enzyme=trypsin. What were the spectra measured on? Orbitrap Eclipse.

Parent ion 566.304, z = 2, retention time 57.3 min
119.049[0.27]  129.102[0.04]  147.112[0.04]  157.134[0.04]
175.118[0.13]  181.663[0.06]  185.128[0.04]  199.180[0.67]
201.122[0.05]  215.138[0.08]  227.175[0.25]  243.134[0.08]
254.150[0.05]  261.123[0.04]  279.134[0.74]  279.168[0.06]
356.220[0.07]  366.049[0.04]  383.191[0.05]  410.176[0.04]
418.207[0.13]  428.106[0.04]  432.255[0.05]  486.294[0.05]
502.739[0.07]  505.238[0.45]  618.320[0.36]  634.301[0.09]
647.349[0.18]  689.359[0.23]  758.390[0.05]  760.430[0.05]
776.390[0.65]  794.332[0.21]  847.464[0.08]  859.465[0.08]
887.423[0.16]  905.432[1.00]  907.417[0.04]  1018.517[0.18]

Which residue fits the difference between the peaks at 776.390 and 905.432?
The residue matching the gap of 129.042 is glutamate (E), residue mass 129.043.

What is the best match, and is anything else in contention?
#1 LLESALSGGER, probability 99%

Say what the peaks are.
175.12 (y1), 418.21 (y4), 505.24 (y5), 618.32 (y6), 689.36 (y7), 776.39 (y8), 905.43 (y9), 1018.52 (y10), 227.18 (b2), 356.22 (b3), 887.42 (y9-H2O), 199.18 (a2), 157.13 (int. AL-CO), 185.13 (int. AL), 201.12 (int. LS), 215.14 (int. LE-CO), 243.13 (int. LE)

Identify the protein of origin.
Ribonuclease VapC13 (vapC13, P9WFA1), residues 26 to 36.

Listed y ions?
y1, y4, y5, y6, y7, y8, y9 and y10.